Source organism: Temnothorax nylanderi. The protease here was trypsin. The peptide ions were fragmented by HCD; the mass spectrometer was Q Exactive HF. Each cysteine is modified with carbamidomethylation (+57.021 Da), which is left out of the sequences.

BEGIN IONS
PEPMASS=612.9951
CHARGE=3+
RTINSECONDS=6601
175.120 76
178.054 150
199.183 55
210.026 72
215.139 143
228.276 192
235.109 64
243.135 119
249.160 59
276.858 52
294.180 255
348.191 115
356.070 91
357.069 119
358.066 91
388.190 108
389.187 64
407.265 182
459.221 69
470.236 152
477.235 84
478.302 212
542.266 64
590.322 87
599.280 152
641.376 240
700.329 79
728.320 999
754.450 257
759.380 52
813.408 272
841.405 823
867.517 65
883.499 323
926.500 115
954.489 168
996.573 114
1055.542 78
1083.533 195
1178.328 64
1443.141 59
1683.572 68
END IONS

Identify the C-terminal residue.
Lysine (K)

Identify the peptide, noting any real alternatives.
RPTDEELLELYALFK
Posterior probability: 99%

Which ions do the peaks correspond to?
y2+ (294.180), y3+ (407.265), y4+ (478.302), y6+ (754.450), y7+ (883.499), y8+ (996.573), b4+ (470.236), b5+ (599.280), b6+ (728.320), b7+ (841.405), b8+ (954.489), b9+ (1083.533), b9++ (542.266), a6+ (700.329), a7+ (813.408), a8+ (926.500), a9+ (1055.542), EL-CO internal (215.139), YA internal (235.109), EL internal (243.135), LYA internal (348.191), ELYA internal (477.235)

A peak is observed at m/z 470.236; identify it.
The signal at m/z 470.236 corresponds to b4+, namely the first 4 residues (RPTD), charge 1+.

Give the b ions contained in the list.
b4, b5, b6, b7, b8 and b9.

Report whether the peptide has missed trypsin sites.
Missed sites: 0.

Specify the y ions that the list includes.
y2, y3, y4, y6, y7 and y8.